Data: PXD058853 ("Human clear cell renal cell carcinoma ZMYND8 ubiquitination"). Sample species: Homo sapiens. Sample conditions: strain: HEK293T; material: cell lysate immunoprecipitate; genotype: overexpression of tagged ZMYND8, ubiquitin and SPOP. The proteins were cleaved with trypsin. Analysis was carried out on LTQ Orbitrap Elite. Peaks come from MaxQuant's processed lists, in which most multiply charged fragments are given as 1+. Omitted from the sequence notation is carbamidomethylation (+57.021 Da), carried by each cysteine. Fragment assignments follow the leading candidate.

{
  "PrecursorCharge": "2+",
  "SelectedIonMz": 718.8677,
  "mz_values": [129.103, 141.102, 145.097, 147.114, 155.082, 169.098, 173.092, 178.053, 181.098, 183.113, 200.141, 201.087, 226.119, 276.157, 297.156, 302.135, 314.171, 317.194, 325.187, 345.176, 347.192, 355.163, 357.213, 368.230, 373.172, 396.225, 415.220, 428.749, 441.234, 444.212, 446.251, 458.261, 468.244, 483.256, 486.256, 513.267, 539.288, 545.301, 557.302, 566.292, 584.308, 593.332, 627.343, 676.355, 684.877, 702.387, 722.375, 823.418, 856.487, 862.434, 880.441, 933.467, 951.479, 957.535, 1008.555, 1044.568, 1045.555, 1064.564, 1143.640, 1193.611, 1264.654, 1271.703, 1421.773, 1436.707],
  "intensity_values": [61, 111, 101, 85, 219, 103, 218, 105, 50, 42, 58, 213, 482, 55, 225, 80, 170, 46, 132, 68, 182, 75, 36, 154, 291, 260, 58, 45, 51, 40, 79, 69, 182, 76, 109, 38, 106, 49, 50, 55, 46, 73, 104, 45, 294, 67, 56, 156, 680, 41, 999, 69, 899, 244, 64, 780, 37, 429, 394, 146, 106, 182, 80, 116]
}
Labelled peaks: 880.441 is y8, 951.479 is y9, 226.119 is b3-H2O, 1064.564 is y10, 373.172 is b4, 155.082 is b2-H2O, 173.092 is b2, 201.087 is internal AE, 468.244 is b5-H2O, 347.192 is y3, 314.171 is internal AEL, 823.418 is y7, 1193.611 is y11, 486.256 is b5, 1264.654 is y12, 539.288 is b6-H2O, 145.097 is a2, 147.114 is y1, 302.135 is internal TAE, 355.163 is b4-H2O, 593.332 is y5, 933.467 is y9-H2O, 458.261 is a5, 345.176 is a4, 129.103 is y1-H2O, 415.220 is internal TAEL, 722.375 is y6, 276.157 is y2, 557.302 is b6, 862.434 is y8-H2O
Best hit: ATAELAGTEFVAEK [99%]
PTMs: none
Precursor mass error: +1.0 ppm
Matched intensity: 54%
Backbone bonds with an ion: 11 of 13
From protein: Large subunit GTPase 1 homolog (LSG1, Q9H089)
Protein positions: 64-77
Order not shown by the fragments: A1-T2, F10-V11